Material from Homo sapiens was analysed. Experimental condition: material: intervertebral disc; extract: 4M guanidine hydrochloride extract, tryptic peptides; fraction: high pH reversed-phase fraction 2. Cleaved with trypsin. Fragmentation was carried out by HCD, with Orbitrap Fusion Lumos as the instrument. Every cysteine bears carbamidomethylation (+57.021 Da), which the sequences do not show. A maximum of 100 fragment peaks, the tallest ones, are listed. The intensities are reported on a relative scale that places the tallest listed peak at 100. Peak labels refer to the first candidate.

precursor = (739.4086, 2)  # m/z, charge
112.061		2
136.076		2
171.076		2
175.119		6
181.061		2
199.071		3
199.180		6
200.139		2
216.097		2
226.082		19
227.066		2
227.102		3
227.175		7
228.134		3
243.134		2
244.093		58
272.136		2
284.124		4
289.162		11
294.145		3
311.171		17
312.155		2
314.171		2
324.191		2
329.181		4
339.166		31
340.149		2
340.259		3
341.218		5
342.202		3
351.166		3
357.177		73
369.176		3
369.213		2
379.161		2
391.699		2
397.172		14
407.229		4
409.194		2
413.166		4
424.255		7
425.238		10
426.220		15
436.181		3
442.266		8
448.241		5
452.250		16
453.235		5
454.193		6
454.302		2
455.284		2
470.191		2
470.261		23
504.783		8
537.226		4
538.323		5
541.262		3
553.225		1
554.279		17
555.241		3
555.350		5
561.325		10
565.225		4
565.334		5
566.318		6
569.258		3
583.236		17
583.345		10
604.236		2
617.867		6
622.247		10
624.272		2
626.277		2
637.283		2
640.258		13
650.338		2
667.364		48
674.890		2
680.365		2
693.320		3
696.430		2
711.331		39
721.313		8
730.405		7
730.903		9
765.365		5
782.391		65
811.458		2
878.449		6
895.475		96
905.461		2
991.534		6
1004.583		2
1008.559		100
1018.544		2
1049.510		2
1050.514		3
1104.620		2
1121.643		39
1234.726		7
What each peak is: 175.119 [y1 +R], 289.162 [y2 +N], 426.220 [y3 +H], 554.279 [y4 +Q], 667.364 [y5 +L], 782.391 [y6 +D], 391.699 [y6 2+], 895.475 [y7 +L], 448.241 [y7 2+], 1008.559 [y8 +L], 504.783 [y8 2+], 1121.643 [y9 +L], 561.325 [y9 2+], 1234.726 [y10 +L], 617.867 [y10 2+], 674.890 [y11 2+ +N], 244.093 [b2 +EN], 357.177 [b3 +L], 470.261 [b4 +L], 583.345 [b5 +L], 696.430 [b6 +L], 811.458 [b7 +D], 272.136 [y2-NH3], 409.194 [y3-NH3], 650.338 [y5-NH3], 765.365 [y6-NH3], 878.449 [y7-NH3], 991.534 [y8-NH3], 1104.620 [y9-NH3], 226.082 [b2-H2O], 227.066 [b2-NH3], 339.166 [b3-H2O], 340.149 [b3-NH3], 452.250 [b4-H2O], 453.235 [b4-NH3], 565.334 [b5-H2O], 566.318 [b5-NH3], 216.097 [a2], 329.181 [a3], 442.266 [a4], 555.350 [a5], 730.405 [p-H2O 2+], 730.903 [p-NH3 2+], 199.180 [LL-CO internal], 200.139 [NL-CO internal], 227.175 [LL internal], 228.134 [NL internal], 340.259 [LLL internal], 341.218 [NLL internal], 342.202 [LLD internal], 454.302 [NLLL internal], 455.284 [LLLD internal]
Best hit: ENLLLLDLQHNR
ID confidence: 0.99
Mods: none
Formula: C64H108N20O20
Share of listed intensity explained: 77%
Backbone bonds with an ion: 11 of 11
Protein: Prolargin (PRELP, P51888)
Protein positions: 195-206
Species: Homo sapiens
Neutral mass: 1476.803 Da
Cleavage: one end was not made by the enzyme
Residues whose order the peaks leave open: none